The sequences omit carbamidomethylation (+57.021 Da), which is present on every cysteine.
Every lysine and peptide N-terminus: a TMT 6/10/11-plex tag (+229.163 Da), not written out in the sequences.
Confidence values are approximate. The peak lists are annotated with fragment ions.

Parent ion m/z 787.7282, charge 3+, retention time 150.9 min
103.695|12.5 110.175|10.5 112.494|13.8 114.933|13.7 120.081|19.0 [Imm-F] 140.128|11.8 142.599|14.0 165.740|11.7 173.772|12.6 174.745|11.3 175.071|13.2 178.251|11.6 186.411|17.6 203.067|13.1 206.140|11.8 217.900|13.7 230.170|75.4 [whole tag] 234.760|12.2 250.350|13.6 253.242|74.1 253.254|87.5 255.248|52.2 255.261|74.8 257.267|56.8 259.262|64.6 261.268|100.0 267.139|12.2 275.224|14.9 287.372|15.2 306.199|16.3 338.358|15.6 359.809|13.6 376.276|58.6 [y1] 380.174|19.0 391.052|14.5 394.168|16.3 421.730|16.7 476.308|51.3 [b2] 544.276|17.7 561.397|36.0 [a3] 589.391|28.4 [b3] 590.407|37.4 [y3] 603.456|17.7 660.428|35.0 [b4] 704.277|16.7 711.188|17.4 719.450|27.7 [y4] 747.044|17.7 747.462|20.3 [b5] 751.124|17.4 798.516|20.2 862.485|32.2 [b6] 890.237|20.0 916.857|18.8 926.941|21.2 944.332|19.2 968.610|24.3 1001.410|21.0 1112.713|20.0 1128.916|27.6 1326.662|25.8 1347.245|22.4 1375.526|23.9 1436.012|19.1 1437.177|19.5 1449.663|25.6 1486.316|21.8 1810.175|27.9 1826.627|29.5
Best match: VFIASDCDENDFETLK
Assignment confidence: almost certain
Mods: only the fixed ones; Chemical formula: C98[13C]8H163N21[15N]2O35S; Calculated monoisotopic mass: 2360.1612 Da; Error: +0.7 ppm; Matched intensity: 23%; Bonds covered: 8 of 15; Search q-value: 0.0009; Neutral mass: 2360.163 Da; Order not fixed by the main ion series: V1-F2, C7-F12, T14-L15

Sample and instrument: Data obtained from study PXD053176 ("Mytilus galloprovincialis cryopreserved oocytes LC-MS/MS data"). Sample source (organism): Mytilus galloprovincialis. The peptides result from digestion with trypsin. Instrument used: LTQ Orbitrap Elite.